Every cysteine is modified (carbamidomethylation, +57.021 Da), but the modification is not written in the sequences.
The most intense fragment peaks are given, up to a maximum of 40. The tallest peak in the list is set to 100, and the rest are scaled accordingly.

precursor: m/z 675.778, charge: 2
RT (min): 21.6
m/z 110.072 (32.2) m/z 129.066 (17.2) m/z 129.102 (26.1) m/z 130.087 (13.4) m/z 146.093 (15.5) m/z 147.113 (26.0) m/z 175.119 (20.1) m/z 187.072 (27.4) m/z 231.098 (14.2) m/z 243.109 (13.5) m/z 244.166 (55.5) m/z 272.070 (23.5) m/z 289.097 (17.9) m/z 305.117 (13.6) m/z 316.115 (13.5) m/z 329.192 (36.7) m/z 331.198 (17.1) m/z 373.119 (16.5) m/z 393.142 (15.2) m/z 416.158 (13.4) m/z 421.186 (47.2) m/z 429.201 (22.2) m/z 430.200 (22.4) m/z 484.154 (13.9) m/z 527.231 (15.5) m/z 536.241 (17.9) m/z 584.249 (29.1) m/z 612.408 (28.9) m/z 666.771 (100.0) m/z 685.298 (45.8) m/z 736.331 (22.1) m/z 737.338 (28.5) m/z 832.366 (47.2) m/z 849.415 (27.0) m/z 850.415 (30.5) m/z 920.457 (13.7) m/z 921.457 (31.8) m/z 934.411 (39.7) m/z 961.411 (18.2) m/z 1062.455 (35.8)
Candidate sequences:
1) QCTEFTYGGCK	99%
Formula: C56H83N15O20S2
Calculated mass: 1349.5380 Da
Intensity explained: 42%
Cleavages seen: 7 of 10
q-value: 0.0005
Source protein: Papilin (PSYICH_LOCUS11658, A0A9P0D704)
Residues: 1794-1804
Protein's organism: Psylliodes chrysocephalus
Explained peaks:
m/z 110.072 (32.2)(?) m/z 129.066 (17.2)(?) m/z 129.102 (26.1)(y1-H2O) m/z 130.087 (13.4)(y1-NH3) m/z 146.093 (15.5)(?) m/z 147.113 (26.0)(y1) m/z 175.119 (20.1)(?) m/z 187.072 (27.4)(?) m/z 231.098 (14.2)(?) m/z 243.109 (13.5)(?) m/z 244.166 (55.5)(?) m/z 272.070 (23.5)(b2-NH3) m/z 289.097 (17.9)(b2) m/z 305.117 (13.6)(?) m/z 316.115 (13.5)(?) m/z 329.192 (36.7)(?) m/z 331.198 (17.1)(?) m/z 373.119 (16.5)(b3-NH3) m/z 393.142 (15.2)(?) m/z 416.158 (13.4)(?) m/z 421.186 (47.2)(y4) m/z 429.201 (22.2)(?) m/z 430.200 (22.4)(?) m/z 484.154 (13.9)(?) m/z 527.231 (15.5)(?) m/z 536.241 (17.9)(?) m/z 584.249 (29.1)(y5) m/z 612.408 (28.9)(?) m/z 666.771 (100.0)(precursor-H2O 2+) m/z 685.298 (45.8)(y6) m/z 736.331 (22.1)(?) m/z 737.338 (28.5)(?) m/z 832.366 (47.2)(y7) m/z 849.415 (27.0)(?) m/z 850.415 (30.5)(?) m/z 920.457 (13.7)(?) m/z 921.457 (31.8)(?) m/z 934.411 (39.7)(?) m/z 961.411 (18.2)(y8) m/z 1062.455 (35.8)(y9)

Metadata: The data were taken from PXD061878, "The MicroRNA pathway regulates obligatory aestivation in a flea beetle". organism=Psylliodes chrysocephalus. Proteins were cut into peptides with trypsin. MS instrument: Q Exactive | fragmentation: HCD.